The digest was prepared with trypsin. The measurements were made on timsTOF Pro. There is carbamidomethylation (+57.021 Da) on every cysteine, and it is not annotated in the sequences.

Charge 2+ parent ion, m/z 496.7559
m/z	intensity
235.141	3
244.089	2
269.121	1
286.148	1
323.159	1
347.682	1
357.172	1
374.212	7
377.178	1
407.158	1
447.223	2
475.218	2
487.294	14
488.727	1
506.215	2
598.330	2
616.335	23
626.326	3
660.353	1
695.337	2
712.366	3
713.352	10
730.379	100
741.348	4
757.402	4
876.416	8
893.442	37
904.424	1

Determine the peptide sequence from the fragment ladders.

At charge 2+, a precursor m/z of 496.7559 gives a neutral mass of 991.497 Da.

y series from the C-terminal end, starting value H2O + H+ (19.018):
y ion 374.212: +355.194 = residues not identified by this step
y ion 487.294: +113.082 = L/I
y ion 616.335: +129.041 = E
y ion 730.379: +114.044 = N
y ion 893.442: +163.063 = Y
Intact peptide (MH+) less the final y ion: 99.06 = V

Stepping through the b ions from the N-terminus, beginning from a proton (1.007):
b ion 377.178: +376.171 = residues not identified by this step
b ion 506.215: +129.037 = E

These singly charged ions give only part of the sequence: VYNEL[355.194 Da]. Leu and Ile weigh the same, so both are written L.

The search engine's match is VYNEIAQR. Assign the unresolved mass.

Gap 355.194 -> AQR (355.197)
The peptide's calculated mass is 991.509 Da.

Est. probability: 99%
Identified fragments: 374.212 is y(3) +AQR, 487.294 is y(4) +I, 616.335 is y(5) +E, 730.379 is y(6) +N, 893.442 is y(7) +Y, 447.223 is y(7)++, 377.178 is b(3) +VYN, 506.215 is b(4) +E, 286.148 is y(2)-NH3, 598.330 is y(5)-H2O, 712.366 is y(6)-H2O, 713.352 is y(6)-NH3, 876.416 is y(7)-NH3, 235.141 is a(2), 244.089 is NE internal, 357.172 is NEI internal